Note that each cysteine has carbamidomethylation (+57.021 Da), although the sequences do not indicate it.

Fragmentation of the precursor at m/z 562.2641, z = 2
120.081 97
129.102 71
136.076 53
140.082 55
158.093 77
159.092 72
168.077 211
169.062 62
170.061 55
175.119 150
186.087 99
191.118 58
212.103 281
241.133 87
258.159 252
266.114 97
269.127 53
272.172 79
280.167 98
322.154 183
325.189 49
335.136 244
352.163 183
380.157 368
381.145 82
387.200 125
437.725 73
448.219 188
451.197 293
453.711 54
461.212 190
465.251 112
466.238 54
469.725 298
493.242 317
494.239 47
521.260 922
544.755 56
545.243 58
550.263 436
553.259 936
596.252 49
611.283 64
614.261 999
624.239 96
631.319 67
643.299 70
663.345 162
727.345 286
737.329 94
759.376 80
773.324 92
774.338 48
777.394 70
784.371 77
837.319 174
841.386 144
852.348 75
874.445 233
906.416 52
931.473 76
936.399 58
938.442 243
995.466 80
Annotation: 175.12 is y1 +R; 322.15 is y2 +M[Oxidation]; 451.20 is y3 +E; 614.26 is y4 +Y; 727.35 is y5 +I; 841.39 is y6 +N; 938.44 is y7 +P; 469.73 is y7++; 995.47 is y8 +G; 186.09 is b2 +QG; 258.16 is y2-CH4SO; 387.20 is y3-CH4SO; 550.26 is y4-CH4SO; 596.25 is y4-H2O; 663.35 is y5-CH4SO; 777.39 is y6-CH4SO; 874.45 is y7-CH4SO; 437.73 is y7-CH4SO++; 461.21 is y7-NH3++; 168.08 is b2-H2O; 169.06 is b2-NH3; 266.11 is b3-NH3; 380.16 is b4-NH3; 493.24 is b5-NH3; 784.37 is b7-H2O; 158.09 is a2; 553.26 is precursor-H2O++; 212.10 is internal PN; 269.13 is internal GPN; 325.19 is internal PNI; 136.08 is imm Y
Shortlist: {"QGPNIYEM[Oxidation]R": "almost certain"}
PTMs: oxidation on M8 | Precursor error: +0.8 ppm | Share of listed intensity explained: 65% | Bond coverage: 8 of 8 | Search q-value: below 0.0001 | Neutral mass: 1122.514 Da

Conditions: The biological source of the sample is Scophthalmus maximus. Recorded for this sample: material: liver lipid droplets; time: 48 hours post-injection; treatment: PBS injection (control). The protein sample was treated with trypsin for digestion. Run on Q Exactive HF, fragmented with HCD.